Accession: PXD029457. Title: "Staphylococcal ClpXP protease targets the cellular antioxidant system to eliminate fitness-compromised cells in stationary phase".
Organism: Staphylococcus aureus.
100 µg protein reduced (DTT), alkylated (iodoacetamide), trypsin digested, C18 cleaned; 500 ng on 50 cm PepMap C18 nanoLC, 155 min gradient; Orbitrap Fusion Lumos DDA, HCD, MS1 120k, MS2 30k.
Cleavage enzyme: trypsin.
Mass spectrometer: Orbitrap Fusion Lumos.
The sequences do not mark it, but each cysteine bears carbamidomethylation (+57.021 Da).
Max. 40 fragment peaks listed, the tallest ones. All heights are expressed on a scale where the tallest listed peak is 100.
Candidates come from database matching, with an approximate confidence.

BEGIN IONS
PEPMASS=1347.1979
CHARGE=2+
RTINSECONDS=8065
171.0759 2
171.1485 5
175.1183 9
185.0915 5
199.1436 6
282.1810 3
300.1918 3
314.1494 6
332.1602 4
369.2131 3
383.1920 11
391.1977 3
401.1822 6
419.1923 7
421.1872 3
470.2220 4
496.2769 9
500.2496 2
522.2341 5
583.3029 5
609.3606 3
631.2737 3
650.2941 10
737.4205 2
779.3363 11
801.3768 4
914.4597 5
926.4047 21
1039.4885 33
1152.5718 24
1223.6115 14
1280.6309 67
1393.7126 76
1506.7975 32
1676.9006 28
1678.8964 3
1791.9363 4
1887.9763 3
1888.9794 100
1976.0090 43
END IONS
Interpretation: VVTSPSFSPDK[+42.0106]ILGAILFEQTMDR 90%
Elemental formula: C121H193N29O38S; Calculated mass: 2692.3782 Da; Bond coverage: 18 of 23; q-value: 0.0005; Source protein: Fructose-bisphosphate aldolase class 1 (fda, P67472); Neutral mass: 2692.381 Da; Order taken from the database: S4-F7, M22-D23
Explained peaks:
ion	m/z
y1	175.1183
y3	421.1872
y4	522.2341
y5	650.2941
y6	779.3363
y7	926.4047
y8	1039.4885
y9	1152.5718
y10	1223.6115
y11	1280.6309
y12	1393.7126
y13	1506.7975
y14	1676.9006
y15	1791.9363
y16	1888.9794
y17	1976.0090
b2	199.1436
b3	300.1918
b3-H2O	282.1810
b4-H2O	369.2131
a2	171.1485
SP internal	185.0915
PSF-H2O internal	314.1494
PSF internal	332.1602
PDK[+42.0106] internal	383.1920
SPSF internal	419.1923
SPDK[+42.0106] internal	470.2220
PDK[+42.0106]I internal	496.2769
PDK[+42.0106]IL internal	609.3606
PSFSPD internal	631.2737